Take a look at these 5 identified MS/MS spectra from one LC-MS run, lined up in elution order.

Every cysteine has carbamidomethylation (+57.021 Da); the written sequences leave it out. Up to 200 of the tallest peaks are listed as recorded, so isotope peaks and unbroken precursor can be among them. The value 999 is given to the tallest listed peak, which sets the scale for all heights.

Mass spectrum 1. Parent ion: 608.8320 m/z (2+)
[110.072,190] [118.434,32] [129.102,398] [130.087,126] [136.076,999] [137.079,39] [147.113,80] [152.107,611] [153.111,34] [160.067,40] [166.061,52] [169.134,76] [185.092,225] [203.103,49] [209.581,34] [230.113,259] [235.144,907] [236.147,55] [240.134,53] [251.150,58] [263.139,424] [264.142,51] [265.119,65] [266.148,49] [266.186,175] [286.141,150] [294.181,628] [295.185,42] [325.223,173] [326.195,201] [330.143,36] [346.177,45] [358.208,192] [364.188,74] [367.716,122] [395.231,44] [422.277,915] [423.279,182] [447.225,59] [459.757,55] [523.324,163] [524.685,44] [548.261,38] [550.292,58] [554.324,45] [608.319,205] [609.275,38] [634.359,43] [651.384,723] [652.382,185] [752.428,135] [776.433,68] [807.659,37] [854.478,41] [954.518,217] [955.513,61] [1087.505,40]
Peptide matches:
  VYTTTPK[Crotonyl]KPN (prob. 90%)
Formula: C56H89N13O17
Precursor mass error: -0.4 ppm
Source protein: Small ribosomal subunit protein uS12 (rpsL, P0A7S5)
Assigned peaks: 136.076 immonium Y | 137.079 immonium Y+i | 185.092 TT-H2O internal | 203.103 TT internal | 230.113 y2 | 235.144 a2 | 236.147 a2+i | 263.139 b2 | 264.142 b2+i | 265.119 YT internal | 266.186 PK[Crotonyl]-CO internal | 294.181 PK[Crotonyl] internal | 295.185 PK[Crotonyl] internal+i | 325.223 K[Crotonyl]K internal | 326.195 y5(2+) | 346.177 b3-H2O | 358.208 y3 | 364.188 b3 | 367.716 y6-H2O(2+) | 395.231 TPK[Crotonyl] internal | 422.277 PK[Crotonyl]K internal | 423.279 PK[Crotonyl]K internal+i | 447.225 b4-H2O | 523.324 TPK[Crotonyl]K internal | 550.292 y9-H2O(2+) | 554.324 y4 | 634.359 y5-NH3 | 651.384 y5 | 652.382 y5+i | 752.428 y6 | 954.518 y8 | 955.513 y8+i

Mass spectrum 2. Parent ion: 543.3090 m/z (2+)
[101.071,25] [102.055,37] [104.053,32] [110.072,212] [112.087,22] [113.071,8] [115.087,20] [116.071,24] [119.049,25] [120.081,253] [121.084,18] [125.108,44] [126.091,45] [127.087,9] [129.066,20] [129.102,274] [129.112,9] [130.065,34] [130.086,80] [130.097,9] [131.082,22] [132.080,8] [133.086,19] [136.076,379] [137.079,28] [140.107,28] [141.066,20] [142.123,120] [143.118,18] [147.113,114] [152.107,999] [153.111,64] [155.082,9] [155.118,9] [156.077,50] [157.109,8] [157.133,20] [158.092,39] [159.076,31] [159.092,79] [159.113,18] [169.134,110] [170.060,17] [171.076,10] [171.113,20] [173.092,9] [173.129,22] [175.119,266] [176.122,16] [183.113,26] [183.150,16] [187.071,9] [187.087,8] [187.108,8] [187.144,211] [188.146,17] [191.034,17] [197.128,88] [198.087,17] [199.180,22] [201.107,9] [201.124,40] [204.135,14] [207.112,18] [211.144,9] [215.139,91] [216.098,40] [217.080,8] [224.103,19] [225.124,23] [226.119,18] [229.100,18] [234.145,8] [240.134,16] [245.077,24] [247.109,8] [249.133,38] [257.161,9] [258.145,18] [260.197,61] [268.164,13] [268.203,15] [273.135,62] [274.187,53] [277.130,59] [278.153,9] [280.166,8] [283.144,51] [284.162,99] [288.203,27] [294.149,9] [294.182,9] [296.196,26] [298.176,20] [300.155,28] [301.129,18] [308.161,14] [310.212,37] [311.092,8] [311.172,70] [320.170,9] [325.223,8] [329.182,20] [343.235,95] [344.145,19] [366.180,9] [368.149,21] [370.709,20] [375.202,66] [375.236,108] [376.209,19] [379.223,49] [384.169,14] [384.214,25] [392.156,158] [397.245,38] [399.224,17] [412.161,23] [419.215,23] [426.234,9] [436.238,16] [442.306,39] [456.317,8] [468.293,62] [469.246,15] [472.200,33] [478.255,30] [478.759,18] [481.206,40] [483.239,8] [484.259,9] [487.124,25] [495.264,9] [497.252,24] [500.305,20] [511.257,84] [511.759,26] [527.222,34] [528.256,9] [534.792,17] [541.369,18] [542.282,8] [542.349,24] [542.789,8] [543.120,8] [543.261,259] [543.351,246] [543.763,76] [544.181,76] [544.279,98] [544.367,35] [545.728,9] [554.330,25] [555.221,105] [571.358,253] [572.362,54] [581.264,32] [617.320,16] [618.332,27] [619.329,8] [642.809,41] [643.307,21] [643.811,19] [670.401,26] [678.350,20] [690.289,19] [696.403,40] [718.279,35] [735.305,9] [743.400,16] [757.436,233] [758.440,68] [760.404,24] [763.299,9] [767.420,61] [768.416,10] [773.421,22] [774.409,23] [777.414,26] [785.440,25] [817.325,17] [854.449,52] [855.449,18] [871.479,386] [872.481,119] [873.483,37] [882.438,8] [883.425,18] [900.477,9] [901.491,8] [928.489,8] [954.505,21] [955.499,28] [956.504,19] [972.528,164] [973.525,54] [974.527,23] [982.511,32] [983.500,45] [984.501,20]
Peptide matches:
  LTNWK[Crotonyl]TVR (prob. 90%)
Formula: C50H80N14O13
Precursor mass error: +0.5 ppm
Source protein: Small ribosomal subunit protein uS2 (rpsB, P0A7V2)
Assigned peaks: 112.087 immonium R-NH3 | 129.112 immonium R | 157.109 y1-H2O | 158.092 y1-NH3 | 159.092 immonium W | 175.119 y1 | 176.122 y1+i | 187.144 a2 | 188.146 a2+i | 197.128 b2-H2O | 215.139 b2 | 257.161 y2-NH3 | 274.187 y2 | 311.172 b3-H2O | 329.182 b3 | 370.709 y5-NH3(2+) | 375.236 y3 | 379.223 y5(2+) | 397.245 K[Crotonyl]TV internal | 478.255 y7-NH3(2+) | 478.759 y7-NH3(2+)+i | 484.259 WK[Crotonyl]T internal | 497.252 b4-H2O | 534.792 parent-NH3(2+) | 554.330 y4-NH3 | 571.358 y4 | 572.362 y4+i | 757.436 y5 | 758.440 y5+i | 854.449 y6-NH3 | 855.449 y6-NH3+i | 871.479 y6 | 872.481 y6+i | 873.483 y6+2i | 955.499 y7-NH3 | 956.504 y7-NH3+i | 972.528 y7 | 973.525 y7+i | 974.527 y7+2i

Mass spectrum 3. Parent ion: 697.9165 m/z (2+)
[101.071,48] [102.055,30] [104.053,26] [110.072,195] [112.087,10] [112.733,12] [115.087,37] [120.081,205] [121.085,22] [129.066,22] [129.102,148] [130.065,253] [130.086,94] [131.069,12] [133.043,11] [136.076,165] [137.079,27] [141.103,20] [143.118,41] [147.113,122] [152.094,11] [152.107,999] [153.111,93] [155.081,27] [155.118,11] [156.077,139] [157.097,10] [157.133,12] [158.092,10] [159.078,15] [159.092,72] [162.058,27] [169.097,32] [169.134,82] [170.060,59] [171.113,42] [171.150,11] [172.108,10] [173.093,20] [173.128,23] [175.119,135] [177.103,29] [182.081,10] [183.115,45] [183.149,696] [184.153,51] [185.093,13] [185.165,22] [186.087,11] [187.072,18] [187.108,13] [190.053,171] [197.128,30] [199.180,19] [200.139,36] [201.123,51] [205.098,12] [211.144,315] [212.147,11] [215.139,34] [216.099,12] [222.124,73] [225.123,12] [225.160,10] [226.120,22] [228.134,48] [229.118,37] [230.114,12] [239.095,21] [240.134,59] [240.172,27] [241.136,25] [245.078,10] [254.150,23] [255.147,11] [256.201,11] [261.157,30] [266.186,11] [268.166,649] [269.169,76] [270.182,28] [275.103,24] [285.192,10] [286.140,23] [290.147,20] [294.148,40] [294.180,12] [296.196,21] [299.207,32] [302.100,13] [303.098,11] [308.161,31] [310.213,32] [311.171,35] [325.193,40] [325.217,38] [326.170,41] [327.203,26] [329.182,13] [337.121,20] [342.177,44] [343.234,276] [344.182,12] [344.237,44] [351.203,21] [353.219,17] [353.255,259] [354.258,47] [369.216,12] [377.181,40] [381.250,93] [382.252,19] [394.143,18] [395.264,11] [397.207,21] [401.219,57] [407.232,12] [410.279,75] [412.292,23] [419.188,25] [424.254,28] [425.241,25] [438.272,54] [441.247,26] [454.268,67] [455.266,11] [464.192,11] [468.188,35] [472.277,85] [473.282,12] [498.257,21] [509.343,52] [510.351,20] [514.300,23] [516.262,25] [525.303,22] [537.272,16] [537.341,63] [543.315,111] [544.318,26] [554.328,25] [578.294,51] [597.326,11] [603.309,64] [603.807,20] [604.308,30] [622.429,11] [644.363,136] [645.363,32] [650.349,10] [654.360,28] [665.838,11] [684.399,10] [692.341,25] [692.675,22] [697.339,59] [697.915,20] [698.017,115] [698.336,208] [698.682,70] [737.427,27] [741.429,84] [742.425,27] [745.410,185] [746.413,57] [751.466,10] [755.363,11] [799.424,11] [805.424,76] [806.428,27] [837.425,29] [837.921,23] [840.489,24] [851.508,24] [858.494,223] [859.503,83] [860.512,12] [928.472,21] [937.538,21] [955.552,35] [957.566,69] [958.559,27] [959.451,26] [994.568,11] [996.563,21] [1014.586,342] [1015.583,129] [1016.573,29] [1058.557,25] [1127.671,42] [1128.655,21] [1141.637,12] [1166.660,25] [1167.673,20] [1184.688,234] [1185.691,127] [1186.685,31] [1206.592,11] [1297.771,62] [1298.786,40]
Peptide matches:
  PLGIGVLTTAEK[Crotonyl]K (prob. 90%)
Formula: C64H111N15O19
Precursor mass error: +0.3 ppm
Source protein: Selenide, water dikinase (selD, P66794)
Assigned peaks: 102.055 immonium E | 129.102 y1-H2O | 130.086 y1-NH3 | 143.118 LG-CO internal | 147.113 y1 | 155.081 TA-H2O internal | 157.097 GV internal | 171.113 LG internal | 173.093 TA internal | 183.149 a2 | 184.153 a2+i | 197.128 LT-H2O internal | 211.144 b2 | 212.147 b2+i | 215.139 LT internal | 228.134 GIG internal | 240.172 a3 | 268.166 b3 | 269.169 b3+i | 270.182 IGV internal | 308.161 EK[Crotonyl]-H2O internal | 326.170 EK[Crotonyl] internal | 327.203 GIGV internal | 343.234 y2 | 344.237 y2+i | 353.255 a4 | 354.258 a4+i | 381.250 b4 | 382.252 b4+i | 397.207 AEK[Crotonyl] internal | 410.279 a5 | 438.272 b5 | 454.268 y3-H2O | 472.277 y3 | 473.282 y3+i | 498.257 TAEK[Crotonyl] internal | 509.343 a6 | 510.351 a6+i | 525.303 y4-H2O | 537.341 b6 | 543.315 y4 | 544.318 y4+i | 644.363 y5 | 645.363 y5+i | 697.915 parent(2+) | 745.410 y6 | 746.413 y6+i | 751.466 b8 | 840.489 y7-H2O | 858.494 y7 | 859.503 y7+i | 860.512 y7+2i | 957.566 y8 | 1014.586 y9 | 1015.583 y9+i | 1127.671 y10 | 1184.688 y11 | 1185.691 y11+i | 1186.685 y11+2i | 1297.771 y12

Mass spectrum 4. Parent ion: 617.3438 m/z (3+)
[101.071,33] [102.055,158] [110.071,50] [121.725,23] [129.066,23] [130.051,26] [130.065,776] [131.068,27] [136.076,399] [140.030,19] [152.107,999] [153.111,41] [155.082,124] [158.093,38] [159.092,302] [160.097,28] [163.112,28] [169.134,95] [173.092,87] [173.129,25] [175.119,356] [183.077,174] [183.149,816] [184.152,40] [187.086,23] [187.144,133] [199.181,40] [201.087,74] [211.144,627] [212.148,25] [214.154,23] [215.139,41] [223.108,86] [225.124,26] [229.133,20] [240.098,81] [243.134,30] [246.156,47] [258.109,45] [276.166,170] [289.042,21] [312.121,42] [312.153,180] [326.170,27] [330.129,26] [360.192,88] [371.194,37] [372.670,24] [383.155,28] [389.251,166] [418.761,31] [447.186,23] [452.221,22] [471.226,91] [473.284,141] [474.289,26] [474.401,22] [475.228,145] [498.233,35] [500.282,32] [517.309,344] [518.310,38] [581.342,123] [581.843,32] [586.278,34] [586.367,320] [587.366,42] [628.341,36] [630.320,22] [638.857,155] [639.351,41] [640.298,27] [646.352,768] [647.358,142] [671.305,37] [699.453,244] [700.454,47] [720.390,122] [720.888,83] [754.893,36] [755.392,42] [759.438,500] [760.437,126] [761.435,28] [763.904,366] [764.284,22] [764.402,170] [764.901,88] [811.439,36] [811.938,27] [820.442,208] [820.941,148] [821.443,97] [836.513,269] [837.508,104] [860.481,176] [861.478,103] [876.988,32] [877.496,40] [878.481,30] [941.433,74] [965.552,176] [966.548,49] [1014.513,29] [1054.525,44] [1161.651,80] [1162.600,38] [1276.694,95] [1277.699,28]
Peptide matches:
  PLISYDK[Crotonyl]EHIINLAR (prob. 90%)
Formula: C85H136N22O24
Precursor mass error: -0.1 ppm
Source protein: tRNA sulfurtransferase (thiI, Q8XE74)
Assigned peaks: 102.055 immonium E | 110.071 immonium H | 136.076 immonium Y | 158.093 y1-NH3 | 175.119 y1 | 183.149 a2 | 184.152 a2+i | 211.144 b2 | 212.148 b2+i | 229.133 y2-NH3 | 246.156 y2 | 312.153 DK[Crotonyl] internal | 326.170 K[Crotonyl]E internal | 418.761 y7(2+) | 473.284 y4 | 474.289 y4+i | 581.342 y9(2+) | 581.843 y9(2+)+i | 586.367 y5 | 587.366 y5+i | 638.857 y10(2+) | 699.453 y6 | 700.454 y6+i | 720.390 y11(2+) | 720.888 y11(2+)+i | 754.893 y12-H2O(2+) | 755.392 y12-NH3(2+) | 763.904 y12(2+) | 764.402 y12(2+)+i | 764.901 y12(2+)+2i | 811.439 y13-H2O(2+) | 811.938 y13-H2O(2+)+i | 820.442 y13(2+) | 820.941 y13(2+)+i | 821.443 y13(2+)+2i | 836.513 y7 | 876.988 y14(2+) | 877.496 y14(2+)+i | 965.552 y8 | 966.548 y8+i | 1014.513 b8 | 1276.694 y10 | 1277.699 y10+i

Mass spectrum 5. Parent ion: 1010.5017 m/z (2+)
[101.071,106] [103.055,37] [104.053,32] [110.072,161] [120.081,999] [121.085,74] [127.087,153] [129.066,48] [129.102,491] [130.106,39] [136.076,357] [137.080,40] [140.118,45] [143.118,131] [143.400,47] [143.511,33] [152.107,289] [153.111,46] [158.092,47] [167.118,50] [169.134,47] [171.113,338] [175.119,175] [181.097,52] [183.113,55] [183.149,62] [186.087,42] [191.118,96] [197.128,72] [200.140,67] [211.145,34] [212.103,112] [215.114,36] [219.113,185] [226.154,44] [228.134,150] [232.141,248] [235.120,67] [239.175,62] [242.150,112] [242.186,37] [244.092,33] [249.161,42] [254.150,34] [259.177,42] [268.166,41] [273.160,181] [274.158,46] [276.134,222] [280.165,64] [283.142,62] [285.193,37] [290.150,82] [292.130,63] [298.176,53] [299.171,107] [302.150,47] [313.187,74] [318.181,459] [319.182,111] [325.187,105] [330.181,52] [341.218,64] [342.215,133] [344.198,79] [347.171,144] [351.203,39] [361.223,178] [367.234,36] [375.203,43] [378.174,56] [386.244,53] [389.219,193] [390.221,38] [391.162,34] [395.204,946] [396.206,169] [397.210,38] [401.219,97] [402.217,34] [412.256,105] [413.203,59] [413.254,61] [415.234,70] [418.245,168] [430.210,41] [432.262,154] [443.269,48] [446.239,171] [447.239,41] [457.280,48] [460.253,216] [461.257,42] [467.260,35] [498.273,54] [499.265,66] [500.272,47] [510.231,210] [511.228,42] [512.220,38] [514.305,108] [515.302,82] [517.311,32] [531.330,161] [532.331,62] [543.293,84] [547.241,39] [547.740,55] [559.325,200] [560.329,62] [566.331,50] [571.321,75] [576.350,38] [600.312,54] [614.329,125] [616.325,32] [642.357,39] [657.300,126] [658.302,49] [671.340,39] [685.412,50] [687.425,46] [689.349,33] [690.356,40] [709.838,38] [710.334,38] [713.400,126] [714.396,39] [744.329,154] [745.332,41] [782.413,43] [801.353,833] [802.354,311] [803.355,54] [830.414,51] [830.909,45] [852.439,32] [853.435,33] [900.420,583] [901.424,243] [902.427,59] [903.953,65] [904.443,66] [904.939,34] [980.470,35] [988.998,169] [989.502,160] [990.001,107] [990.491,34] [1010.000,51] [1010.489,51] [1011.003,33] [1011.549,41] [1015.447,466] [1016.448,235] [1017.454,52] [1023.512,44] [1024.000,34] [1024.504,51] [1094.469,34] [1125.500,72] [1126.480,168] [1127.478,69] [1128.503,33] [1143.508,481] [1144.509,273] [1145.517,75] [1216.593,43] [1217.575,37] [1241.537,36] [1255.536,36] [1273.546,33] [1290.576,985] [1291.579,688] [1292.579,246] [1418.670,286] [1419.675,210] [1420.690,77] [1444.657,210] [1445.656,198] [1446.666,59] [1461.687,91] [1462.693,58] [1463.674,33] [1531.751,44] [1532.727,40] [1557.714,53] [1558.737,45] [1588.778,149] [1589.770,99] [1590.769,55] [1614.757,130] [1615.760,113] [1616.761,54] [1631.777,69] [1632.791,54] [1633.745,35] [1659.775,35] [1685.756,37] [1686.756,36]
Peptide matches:
  LAFAGLK[Crotonyl]YADVGSFDYGR as its M+2 isotope (prob. 90%)
Formula: C95H136N22O27
Source protein: Outer membrane porin F (ompF, P02931)
Assigned peaks: 120.081 immonium F | 121.085 immonium F+i | 136.076 immonium Y | 137.080 immonium Y+i | 158.092 y1-NH3 | 167.118 b2-H2O | 175.119 y1 | 215.114 y2-NH3 | 232.141 y2 | 242.150 AGL internal | 276.134 FAG internal | 290.150 AFA internal | 292.130 GSF internal | 347.171 AFAG internal | 367.234 GLK[Crotonyl] internal | 378.174 y3-NH3 | 389.219 FAGL internal | 390.221 FAGL internal+i | 395.204 y3 | 396.206 y3+i | 397.210 y3+2i | 432.262 a5 | 460.253 b5 | 461.257 b5+i | 510.231 y4 | 657.300 y5 | 658.302 y5+i | 744.329 y6 | 745.332 y6+i | 801.353 y7 | 802.354 y7+i | 803.355 y7+2i | 900.420 y8 | 901.424 y8+i | 902.427 y8+2i | 1015.447 y9 | 1016.448 y9+i | 1017.454 y9+2i

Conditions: Sample: Escherichia coli. The study asks whether lysine crotonylation occurs in Escherichia coli and how the crotonyltransferase YjgM affects polymyxin resistance through crotonylation of PmrA. Crotonylated peptides were enriched from whole-cell protein digests and analysed by LC-MS/MS. Only one wild-type run is deposited here. Whole-cell protein digested with trypsin; crotonyl-lysine peptides enriched with anti-crotonyl resin; nanoLC on a 15 cm C18 column with a 40 min gradient; NSI Q Exactive Plus MS/MS. Conditions of this sample: material: whole-cell protein; genotype: wild type; extract: crotonyl-lysine peptide enrichment. For digestion, trypsin was used. The fragments were produced by HCD.